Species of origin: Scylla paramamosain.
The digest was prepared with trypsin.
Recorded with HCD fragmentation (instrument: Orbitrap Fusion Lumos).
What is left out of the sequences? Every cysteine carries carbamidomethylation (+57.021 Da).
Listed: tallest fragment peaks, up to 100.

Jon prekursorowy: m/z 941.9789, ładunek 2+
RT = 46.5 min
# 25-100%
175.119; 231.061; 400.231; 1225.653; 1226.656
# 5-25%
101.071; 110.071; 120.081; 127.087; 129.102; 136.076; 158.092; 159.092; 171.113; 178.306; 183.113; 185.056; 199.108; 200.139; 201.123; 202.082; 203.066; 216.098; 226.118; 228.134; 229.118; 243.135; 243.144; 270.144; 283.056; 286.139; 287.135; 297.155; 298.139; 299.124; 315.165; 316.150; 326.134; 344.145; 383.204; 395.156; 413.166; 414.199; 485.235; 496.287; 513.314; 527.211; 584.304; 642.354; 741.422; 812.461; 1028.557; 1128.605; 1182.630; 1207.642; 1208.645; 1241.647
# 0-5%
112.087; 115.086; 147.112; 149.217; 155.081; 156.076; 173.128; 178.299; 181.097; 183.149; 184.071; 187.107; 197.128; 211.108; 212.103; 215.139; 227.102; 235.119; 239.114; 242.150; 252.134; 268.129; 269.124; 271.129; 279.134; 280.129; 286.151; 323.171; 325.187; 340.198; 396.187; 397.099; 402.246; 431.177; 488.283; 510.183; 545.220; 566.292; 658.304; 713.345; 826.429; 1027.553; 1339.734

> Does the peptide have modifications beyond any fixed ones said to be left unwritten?
No, nothing to report.

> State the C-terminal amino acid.
Residue: arginine (R).

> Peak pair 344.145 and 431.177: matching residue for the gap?
The difference is 87.032, which corresponds to serine (S), residue mass 87.032.

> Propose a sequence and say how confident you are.
DDLSNIPTSQAVELPGAR (99%)

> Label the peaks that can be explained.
{"y12": 1225.653, "y4": 400.231, "y1": 175.119, "b2": 231.061, "y5": 513.314, "y4-NH3": 383.204, "b3": 344.145, "internal PTSQA": 485.235, "b4-H2O": 413.166, "internal LSN": 315.165, "internal PGA": 226.118, "y6": 642.354, "internal PTSQ": 414.199, "y8": 812.461, "a2": 203.066, "a3": 316.150, "internal SQA": 287.135, "y11": 1128.605, "b5-H2O": 527.211, "y1-NH3": 158.092, "y7": 741.422, "internal PTSQAV": 584.304, "internal LSN-H2O": 297.155, "internal PTS": 286.139, "y12-H2O": 1207.642, "imm(Q)": 101.071, "b3-H2O": 326.134, "y5-NH3": 496.287, "y10": 1027.553, "b4": 431.177, "b5": 545.220, "internal PTS-H2O": 268.129, "b6": 658.304, "y3-NH3": 286.151, "imm(R-NH3)": 112.087, "internal NIP": 325.187, "internal SQA-H2O": 269.124}